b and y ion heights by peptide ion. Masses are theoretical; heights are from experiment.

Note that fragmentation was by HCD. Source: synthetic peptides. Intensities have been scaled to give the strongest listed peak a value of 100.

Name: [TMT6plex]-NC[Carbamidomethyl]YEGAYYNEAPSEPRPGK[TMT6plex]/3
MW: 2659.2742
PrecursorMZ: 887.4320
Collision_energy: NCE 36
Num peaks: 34
265.679 3 y(3)++
344.213 24 b(1)
376.276 18 y(1)
392.256 100 y(5)++
433.297 6 y(2)
456.777 4 y(6)++
504.244 18 b(2)
530.350 59 y(3)
548.819 30 y(8)++
584.338 54 y(9)++
648.859 7 y(10)++
667.307 13 b(3)
705.881 5 y(11)++
783.504 44 y(5)
787.412 9 y(12)++
796.350 28 b(4)
853.371 28 b(5)
924.408 70 b(6)
932.973 17 y(15)++
997.495 6 y(16)++
999.578 7 y(7)
1065.973 4 b(16)++
1079.026 7 y(17)++
1087.472 51 b(7)
1096.631 52 y(8)
1159.042 6 y(18)++
1167.668 22 y(9)
1250.535 15 b(8)
1296.711 8 y(10)
1364.578 11 b(9)
1410.754 10 y(11)
1493.620 15 b(10)
1564.658 12 b(11)
1573.817 7 y(12)

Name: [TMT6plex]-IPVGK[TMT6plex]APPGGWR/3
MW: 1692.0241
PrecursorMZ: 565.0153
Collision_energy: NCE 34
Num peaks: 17
175.119 7 y(1)
335.177 1 y(6)++
343.254 39 b(1)
477.331 6 b(5)++
512.850 18 b(6)++
539.375 1 b(3)
549.325 1 y(8)++
561.376 2 b(7)++
572.294 2 y(5)
577.835 6 y(9)++
627.369 2 y(10)++
638.413 2 b(9)++
666.924 7 b(10)++
669.347 8 y(6)
675.896 100 y(11)++
740.384 2 y(7)
759.964 3 b(11)++

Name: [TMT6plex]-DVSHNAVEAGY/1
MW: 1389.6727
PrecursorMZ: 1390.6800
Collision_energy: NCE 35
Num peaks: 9
345.197 78 b(1)
444.266 57 b(2)
531.298 78 b(3)
668.357 61 b(4)
782.399 100 b(5)
853.437 72 b(6)
952.505 22 b(7)
1081.548 20 b(8)
1152.585 4 b(9)

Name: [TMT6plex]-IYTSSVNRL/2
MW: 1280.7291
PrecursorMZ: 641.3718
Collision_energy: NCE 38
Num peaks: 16
132.102 3 y(1)
288.203 7 y(2)
343.254 100 b(1)
402.246 6 y(3)
501.314 3 y(4)
506.318 25 b(2)
575.825 37 b(8)++
588.346 6 y(5)
607.365 18 b(3)
675.378 13 y(6)
694.397 17 b(4)
776.426 18 y(7)
781.429 42 b(5)
880.498 15 b(6)
939.489 60 y(8)
994.541 13 b(7)

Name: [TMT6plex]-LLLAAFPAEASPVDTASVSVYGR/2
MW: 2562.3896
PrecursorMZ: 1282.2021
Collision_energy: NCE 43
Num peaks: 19
175.119 9 y(1)
232.140 4 y(2)
343.254 93 b(1)
395.204 10 y(3)
456.338 100 b(2)
494.272 4 y(4)
569.422 76 b(3)
581.304 8 y(5)
640.460 79 b(4)
680.373 3 y(6)
711.497 46 b(5)
838.442 7 y(8)
858.565 14 b(6)
939.489 44 y(9)
1054.516 4 y(10)
1250.638 7 y(12)
1337.670 4 y(13)
1408.707 4 y(14)
1705.839 4 y(17)

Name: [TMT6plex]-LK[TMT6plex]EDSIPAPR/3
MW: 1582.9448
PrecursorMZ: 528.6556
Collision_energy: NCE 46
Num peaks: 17
175.119 28 y(1)
272.172 20 y(2)
343.209 5 y(3)
343.254 12 b(1)
350.760 5 b(2)++
415.281 7 b(3)++
440.262 43 y(4)
472.794 100 b(4)++
516.310 51 b(5)++
553.346 7 y(5)
572.853 11 b(6)++
621.356 5 y(9)++
640.378 48 y(6)
755.405 8 y(7)
884.447 6 y(8)
944.582 9 b(4)
1031.614 6 b(5)

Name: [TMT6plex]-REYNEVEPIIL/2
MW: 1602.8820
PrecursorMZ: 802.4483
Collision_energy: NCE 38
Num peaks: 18
132.102 1 y(1)
245.186 15 y(2)
386.271 3 b(1)
455.323 4 y(4)
461.235 50 b(5)++
510.769 24 b(6)++
515.314 2 b(2)
575.291 69 b(7)++
623.817 100 b(8)++
678.377 1 b(3)
680.359 19 b(9)++
736.901 2 b(10)++
792.420 2 b(4)
921.463 14 b(5)
1020.531 6 b(6)
1149.574 22 b(7)
1246.627 1 b(8)
1359.711 4 b(9)

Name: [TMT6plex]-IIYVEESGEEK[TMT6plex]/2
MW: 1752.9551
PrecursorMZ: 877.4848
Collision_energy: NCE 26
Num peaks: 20
343.254 100 b(1)
376.276 37 y(1)
456.338 87 b(2)
505.318 29 y(2)
619.402 57 b(3)
634.361 7 y(3)
691.382 28 y(4)
718.470 48 b(4)
778.414 44 y(5)
847.513 37 b(5)
907.457 39 y(6)
976.555 37 b(6)
1036.500 60 y(7)
1063.587 17 b(7)
1120.609 5 b(8)
1135.568 50 y(8)
1249.651 18 b(9)
1298.631 81 y(9)
1378.694 19 b(10)
1411.715 74 y(10)

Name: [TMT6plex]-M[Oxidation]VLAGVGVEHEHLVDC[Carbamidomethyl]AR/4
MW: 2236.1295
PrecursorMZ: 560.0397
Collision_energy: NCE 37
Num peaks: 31
175.119 20 y(1)
246.156 3 y(2)
377.206 40 b(1)
406.187 34 y(3)
435.716 3 y(7)++
474.558 2 y(12)+++
476.274 100 b(2)
500.237 4 y(8)++
507.581 1 y(13)+++
521.214 27 y(4)
568.767 27 y(9)++
589.358 35 b(3)
620.282 30 y(5)
633.288 15 y(10)++
660.395 16 b(4)
682.822 9 y(11)++
684.363 4 b(11)++
688.347 4 b(17)+++
711.333 73 y(12)++
717.417 51 b(5)
733.366 26 y(6)
752.893 2 b(12)++
760.867 11 y(13)++
789.378 23 y(14)++
824.897 22 y(15)++
870.425 47 y(7)
873.507 5 b(7)
999.468 25 y(8)
1136.527 12 y(9)
1265.569 7 y(10)
1421.659 2 y(12)

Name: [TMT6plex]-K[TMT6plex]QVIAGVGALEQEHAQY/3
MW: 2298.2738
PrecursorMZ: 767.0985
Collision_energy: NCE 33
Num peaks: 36
182.081 3 y(1)
294.218 5 b(1)++
310.140 5 y(2)
358.247 17 b(2)++
381.177 3 y(3)
407.781 50 b(3)++
464.323 48 b(4)++
499.842 31 b(5)++
518.236 22 y(4)
528.352 50 b(6)++
577.887 44 b(7)++
587.428 4 b(1)
606.397 53 b(8)++
641.916 100 b(9)++
647.278 5 y(5)
698.458 57 b(10)++
715.487 4 b(2)
762.979 64 b(11)++
775.337 3 y(6)
814.555 5 b(3)
827.009 33 b(12)++
891.530 63 b(13)++
904.380 3 y(7)
927.639 6 b(4)
960.059 4 b(14)++
998.676 5 b(5)
1017.464 2 y(8)
1055.698 4 b(6)
1145.522 6 y(10)
1154.766 4 b(7)
1211.788 1 b(8)
1282.825 3 b(9)
1301.612 3 y(12)
1372.649 3 y(13)
1395.909 1 b(10)
1524.951 1 b(11)

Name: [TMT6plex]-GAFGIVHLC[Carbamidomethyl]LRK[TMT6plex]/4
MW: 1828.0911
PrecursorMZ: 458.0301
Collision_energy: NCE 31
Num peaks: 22
120.081 6 immonium F
287.192 1 b(1)
352.550 33 y(6)+++
358.229 12 b(2)
376.276 3 y(1)
385.573 13 y(7)+++
403.249 8 y(4)++
423.267 1 y(8)+++
442.274 3 y(9)+++
456.269 4 b(7)++
459.791 43 y(5)++
505.297 9 b(3)
528.321 100 y(6)++
562.319 64 b(4)
577.855 55 y(7)++
634.397 5 y(8)++
662.908 8 y(9)++
675.403 42 b(5)
736.442 1 y(10)++
774.471 14 b(6)
805.492 1 y(4)
918.576 1 y(5)

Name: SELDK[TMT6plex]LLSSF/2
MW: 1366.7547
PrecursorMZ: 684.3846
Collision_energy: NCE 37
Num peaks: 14
166.086 62 y(1)
217.082 79 b(2)
253.118 58 y(2)
330.166 10 b(3)
340.150 12 y(3)
401.729 26 b(5)++
458.271 19 b(6)++
802.451 100 b(5)
915.535 93 b(6)
923.576 14 y(6)
1028.619 37 b(7)
1038.603 18 y(7)
1115.651 16 b(8)
1151.687 12 y(8)

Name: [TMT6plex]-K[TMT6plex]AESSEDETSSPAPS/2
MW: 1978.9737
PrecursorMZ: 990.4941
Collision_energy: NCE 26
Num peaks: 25
203.103 67 y(2)
274.140 3 y(3)
371.193 35 y(4)
458.225 10 y(5)
545.257 2 y(6)
587.428 3 b(1)
603.324 13 b(7)++
646.304 2 y(7)
667.846 5 b(8)++
718.369 9 b(9)++
761.885 15 b(10)++
775.347 2 y(8)
787.508 2 b(3)
805.401 46 b(11)++
853.928 5 b(12)++
874.540 2 b(4)
889.446 100 b(13)++
937.973 4 b(14)++
1090.615 2 b(6)
1205.641 5 b(7)
1334.684 3 b(8)
1435.732 4 b(9)
1522.764 4 b(10)
1609.796 9 b(11)
1777.886 3 b(13)

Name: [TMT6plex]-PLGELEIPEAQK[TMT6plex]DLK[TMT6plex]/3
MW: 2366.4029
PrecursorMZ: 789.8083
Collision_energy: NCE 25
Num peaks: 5
489.360 33 y(2)
580.874 33 y(6)++
693.922 67 y(8)++
940.032 100 b(13)++
981.582 33 b(7)